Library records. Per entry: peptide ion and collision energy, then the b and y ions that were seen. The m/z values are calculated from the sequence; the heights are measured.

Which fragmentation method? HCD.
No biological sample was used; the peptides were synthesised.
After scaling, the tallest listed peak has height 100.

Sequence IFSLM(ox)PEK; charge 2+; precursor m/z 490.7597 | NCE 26
(147.11, 2.00) (y1), (261.16, 20.00) (b2)
(348.19, 3.00) (b3), (373.21, 18.99) (y3)
(434.22, 5.00) (y7^2), (520.24, 6.00) (y4)
(633.33, 7.00) (y5), (720.36, 100.00) (y6)
(867.43, 40.99) (y7)

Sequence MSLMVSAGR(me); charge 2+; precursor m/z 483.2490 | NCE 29
(189.13, 6.00) (y1), (219.08, 24.00) (b2)
(246.16, 4.00) (y2), (317.19, 9.00) (y3)
(317.67, 2.00) (y6^2), (332.16, 37.01) (b3)
(404.23, 72.02) (y4), (463.20, 5.00) (b4)
(503.29, 95.02) (y5), (634.33, 100.00) (y6)
(747.42, 47.00) (y7), (834.45, 41.99) (y8)

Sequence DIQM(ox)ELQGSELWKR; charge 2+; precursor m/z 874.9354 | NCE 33
(175.12, 24.00) (y1), (229.12, 16.00) (b2)
(303.21, 15.00) (y2), (357.18, 28.00) (b3)
(489.29, 17.00) (y3), (502.27, 1.00) (y8^2)
(504.21, 14.00) (b4), (558.81, 1.00) (y9^2)
(602.38, 13.00) (y4), (623.33, 2.00) (y10^2)
(633.25, 17.00) (b5), (696.85, 5.00) (y11^2)
(731.42, 8.00) (y5), (746.34, 5.00) (b6)
(760.88, 8.00) (y12^2), (817.42, 3.00) (y13^2)
(818.45, 13.00) (y6), (874.40, 2.00) (b7)
(875.47, 100.00) (y7), (1003.53, 52.00) (y8)
(1116.62, 37.99) (y9), (1245.66, 29.00) (y10)
(1392.69, 9.00) (y11), (1520.75, 1.00) (y12)

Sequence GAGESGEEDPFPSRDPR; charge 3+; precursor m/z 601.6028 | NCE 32
(129.07, 6.00) (b2), (175.12, 5.00) (y1)
(186.09, 6.00) (b3), (272.17, 100.00) (y2)
(315.13, 2.00) (b4), (486.26, 9.00) (y8^2)
(608.29, 1.00) (y10^2), (744.84, 8.00) (y13^2)
(837.87, 4.00) (y15^2)

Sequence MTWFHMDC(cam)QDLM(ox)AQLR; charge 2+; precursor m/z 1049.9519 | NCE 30
(175.12, 25.51) (y1), (233.10, 7.14) (b2)
(288.20, 6.12) (y2), (416.26, 8.16) (y3)
(419.17, 32.64) (b3), (487.30, 24.49) (y4)
(566.24, 5.10) (b4), (634.33, 8.16) (y5)
(703.30, 41.85) (b5), (747.42, 28.56) (y6)
(767.33, 100.00) (y12^2), (834.34, 30.62) (b6)
(840.87, 32.64) (y13^2), (862.45, 10.21) (y7)
(933.91, 21.42) (y14^2), (949.37, 24.49) (b7)
(990.50, 8.16) (y8), (1150.53, 26.54) (y9)
(1265.56, 45.92) (y10), (1352.49, 21.42) (b10)
(1396.60, 57.13) (y11), (1533.66, 37.74) (y12)
(1680.73, 6.12) (y13)

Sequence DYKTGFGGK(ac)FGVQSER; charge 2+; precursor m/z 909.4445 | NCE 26
(175.12, 18.99) (y1), (279.10, 3.00) (b2)
(304.16, 3.00) (y2), (391.19, 17.00) (y3)
(407.19, 18.99) (b3), (508.24, 36.01) (b4)
(519.25, 24.00) (y4), (565.26, 11.00) (b5)
(618.32, 3.00) (y5), (675.34, 31.01) (y6)
(706.35, 12.00) (y13^2), (712.33, 24.00) (b6)
(769.35, 3.00) (b7), (770.40, 97.02) (y14^2)
(822.41, 35.01) (y7), (851.93, 85.99) (y15^2)
(992.52, 10.00) (y8), (996.48, 10.00) (b9)
(1049.54, 24.00) (y9), (1106.56, 85.01) (y10)
(1143.55, 8.00) (b10), (1253.63, 25.00) (y11)
(1299.64, 4.00) (b12), (1310.65, 81.98) (y12)
(1411.70, 100.00) (y13), (1539.79, 3.00) (y14)

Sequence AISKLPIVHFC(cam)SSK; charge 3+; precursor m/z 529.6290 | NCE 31
(147.11, 25.00) (y1), (185.13, 37.01) (b2)
(234.14, 7.00) (y2), (272.16, 6.00) (b3)
(305.70, 3.00) (b6^2), (321.18, 7.00) (y3)
(383.17, 30.00) (y6^2), (400.26, 5.00) (b4)
(432.71, 10.00) (y7^2), (480.31, 5.00) (b9^2)
(481.21, 15.00) (y4), (489.25, 2.00) (y8^2)
(513.34, 18.01) (b5), (537.77, 100.00) (y9^2)
(594.32, 54.00) (y10^2), (610.39, 9.00) (b6)
(628.28, 46.00) (y5), (658.36, 13.00) (y11^2)
(701.88, 77.00) (y12^2), (723.48, 16.00) (b7)
(758.42, 7.00) (y13^2), (765.33, 50.98) (y6)
(822.54, 12.00) (b8), (864.40, 27.00) (y7)
(977.49, 7.00) (y8), (1074.54, 83.01) (y9)
(1187.62, 11.00) (y10)

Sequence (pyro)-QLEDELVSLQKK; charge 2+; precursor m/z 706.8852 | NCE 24
(147.11, 16.00) (y1), (225.12, 10.00) (b2)
(275.21, 18.01) (y2), (354.17, 11.00) (b3)
(403.27, 15.00) (y3), (408.27, 3.00) (y7^2)
(469.19, 37.01) (b4), (472.79, 45.00) (y8^2)
(516.35, 14.00) (y4), (530.31, 30.00) (y9^2)
(594.83, 20.00) (y10^2), (598.24, 75.00) (b5)
(603.38, 100.00) (y5), (651.37, 1.00) (y11^2)
(702.45, 60.01) (y6), (711.32, 48.00) (b6)
(810.39, 16.00) (b7), (815.53, 33.01) (y7)
(897.42, 3.00) (b8), (944.58, 9.00) (y8)
(1059.60, 7.00) (y9)

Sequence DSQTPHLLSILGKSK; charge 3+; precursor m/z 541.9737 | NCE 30
(147.11, 48.00) (y1), (203.07, 37.01) (b2)
(234.14, 22.00) (y2), (266.68, 20.00) (y5^2)
(331.12, 7.00) (b3), (362.24, 4.00) (y3)
(419.26, 49.00) (y4), (432.17, 5.00) (b4)
(532.35, 99.02) (y5), (548.35, 68.99) (y10^2)
(596.87, 100.00) (y11^2), (645.43, 21.00) (y6)
(647.40, 60.99) (y12^2), (711.43, 23.00) (y13^2)
(732.46, 50.98) (y7), (845.55, 26.00) (y8)
(958.63, 15.00) (y9), (979.48, 15.00) (b9)

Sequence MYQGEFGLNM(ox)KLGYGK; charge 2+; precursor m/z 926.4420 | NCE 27
(204.13, 57.13) (y2), (295.11, 42.85) (b2)
(367.20, 28.56) (y3), (423.17, 42.85) (b3)
(424.22, 85.69) (y4), (537.30, 42.85) (y5)
(609.23, 28.56) (b5), (665.40, 14.28) (y6)
(715.36, 28.56) (y13^2), (779.39, 100.00) (y14^2)
(860.92, 57.13) (y15^2), (1039.56, 14.28) (y9)
(1096.58, 85.69) (y10), (1243.65, 85.69) (y11)
(1372.69, 14.28) (y12), (1428.67, 28.56) (b12)
(1429.71, 100.00) (y13), (1557.77, 28.56) (y14)
(1648.75, 14.28) (b14)

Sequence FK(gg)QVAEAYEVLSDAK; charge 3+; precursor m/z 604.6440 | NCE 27
(147.11, 28.00) (y1), (218.15, 24.00) (y2)
(333.18, 15.00) (y3), (409.21, 26.00) (b6^2)
(420.21, 48.00) (y4), (444.73, 22.00) (b7^2)
(462.74, 15.00) (y8^2), (518.27, 16.00) (b3)
(526.26, 12.00) (b8^2), (533.29, 83.98) (y5)
(590.79, 25.00) (b9^2), (598.30, 14.00) (y11^2)
(617.34, 24.00) (b4), (632.36, 85.99) (y6)
(688.38, 29.00) (b5), (761.40, 100.00) (y7)
(817.42, 46.00) (b6), (888.46, 91.99) (b7)
(924.47, 66.99) (y8), (995.50, 46.00) (y9)
(1051.52, 18.99) (b8), (1124.55, 13.00) (y10)

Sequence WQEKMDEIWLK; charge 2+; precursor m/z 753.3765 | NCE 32
(147.11, 100.00) (y1), (260.20, 64.01) (y2)
(315.15, 31.01) (b2), (444.19, 9.00) (b3)
(446.28, 40.99) (y3), (559.36, 22.00) (y4)
(572.28, 7.00) (b4), (688.40, 12.00) (y5)
(803.43, 9.00) (y6), (934.47, 31.01) (y7)
(947.39, 10.00) (b7), (1060.48, 20.00) (b8)
(1062.57, 25.00) (y8), (1191.61, 32.01) (y9)
(1246.56, 22.00) (b9)

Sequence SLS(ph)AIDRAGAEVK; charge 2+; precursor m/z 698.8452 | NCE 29
(147.11, 83.98) (y1), (201.12, 18.99) (b2)
(246.18, 100.00) (y2), (515.29, 48.00) (y10^2)
(576.26, 22.00) (b11^2), (598.79, 40.99) (y11^2)
(730.42, 38.99) (y7), (845.45, 26.00) (y8)
(958.53, 31.01) (y9), (1029.57, 18.01) (y10)
(1151.51, 37.01) (b11)